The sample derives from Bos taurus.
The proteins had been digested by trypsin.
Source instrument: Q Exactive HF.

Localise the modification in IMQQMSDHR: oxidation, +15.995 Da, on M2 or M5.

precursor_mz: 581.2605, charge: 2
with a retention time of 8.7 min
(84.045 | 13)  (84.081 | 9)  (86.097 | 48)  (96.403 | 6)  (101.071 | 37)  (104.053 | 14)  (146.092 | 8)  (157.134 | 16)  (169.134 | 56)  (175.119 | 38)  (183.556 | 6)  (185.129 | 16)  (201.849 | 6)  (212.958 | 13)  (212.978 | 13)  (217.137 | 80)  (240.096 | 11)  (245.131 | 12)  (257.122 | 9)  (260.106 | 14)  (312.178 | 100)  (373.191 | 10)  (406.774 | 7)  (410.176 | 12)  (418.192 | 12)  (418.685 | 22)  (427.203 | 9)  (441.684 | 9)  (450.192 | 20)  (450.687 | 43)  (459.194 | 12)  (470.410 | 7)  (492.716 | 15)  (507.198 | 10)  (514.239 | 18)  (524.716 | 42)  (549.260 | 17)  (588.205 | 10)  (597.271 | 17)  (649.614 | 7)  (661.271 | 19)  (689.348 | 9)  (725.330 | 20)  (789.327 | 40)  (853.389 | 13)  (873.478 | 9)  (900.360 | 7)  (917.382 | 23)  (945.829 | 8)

The peptide is IMQQM[Oxidation]SDHR, with the modification on M5. y5 at 661.271, y6 at 789.327 and y7 at 917.382 can be matched with the modification on M5, but not with it on M2.

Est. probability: 0.99
Assignments: 84.045 [imm. Q-17], 86.097 [imm. L/I], 101.071 [imm. Q], 104.053 [imm. M], 175.119 [y1], 217.137 [a2], 245.131 [b2], 257.122 [internal QQ], 260.106 [internal MQ], 312.178 [y2], 373.191 [b3], 410.176 [y3-17], 427.203 [y3], 450.192 [y7-18(2+)], 450.687 [y7-17(2+)], 459.194 [y7(2+)], 492.716 [y8-64(2+)], 514.239 [y4], 524.716 [y8(2+)], 549.260 [parent-64(2+)], 597.271 [y5-64], 661.271 [y5], 725.330 [y6-64], 789.327 [y6], 853.389 [y7-64], 900.360 [y7-17], 917.382 [y7]